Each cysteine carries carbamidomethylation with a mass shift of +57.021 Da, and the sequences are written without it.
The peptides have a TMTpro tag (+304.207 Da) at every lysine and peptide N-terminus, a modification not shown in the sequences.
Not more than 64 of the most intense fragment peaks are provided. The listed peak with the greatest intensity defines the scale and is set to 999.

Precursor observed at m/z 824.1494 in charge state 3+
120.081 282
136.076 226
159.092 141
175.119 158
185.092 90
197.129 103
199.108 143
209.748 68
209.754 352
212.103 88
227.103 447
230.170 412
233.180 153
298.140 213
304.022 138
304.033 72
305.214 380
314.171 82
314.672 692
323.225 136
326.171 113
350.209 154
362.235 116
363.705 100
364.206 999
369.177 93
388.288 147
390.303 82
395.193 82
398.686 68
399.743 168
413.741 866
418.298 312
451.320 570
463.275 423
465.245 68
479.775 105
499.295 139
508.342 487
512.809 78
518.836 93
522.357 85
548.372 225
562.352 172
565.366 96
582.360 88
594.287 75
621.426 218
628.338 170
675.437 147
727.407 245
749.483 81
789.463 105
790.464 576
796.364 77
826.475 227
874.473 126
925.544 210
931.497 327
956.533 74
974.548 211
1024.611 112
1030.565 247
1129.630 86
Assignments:
mz,ion
451.320,y(1)+ +K
508.342,y(2)+ +G
621.426,y(3)+ +L
749.483,y(4)+ +Q
362.235,b(1)+ +G
499.295,b(2)+ +H
628.338,b(3)+ +E
314.672,b(3)++
727.407,b(4)+ +V
364.206,b(4)++
826.475,b(5)+ +V
413.741,b(5)++
925.544,b(6)+ +V
463.275,b(6)++
1024.611,b(7)+ +V
512.809,b(7)++
197.129,internal VP
199.108,internal PE-CO
227.103,internal PE
326.171,internal VPE
465.245,internal HEVV
159.092,immonium W
305.214,whole tag
Suggested sequence: GHEVVVVVPEVSWQLGK (0.99)
Elemental formula: C102[13C]14H186N24[15N]4O30
Precursor error: +0.9 ppm
Bonds covered: 11 of 16
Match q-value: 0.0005
Neutral mass: 2469.426 Da

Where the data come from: Material from Rattus norvegicus was analysed. Protease used: trypsin. Instrument: Q Exactive HF, HCD.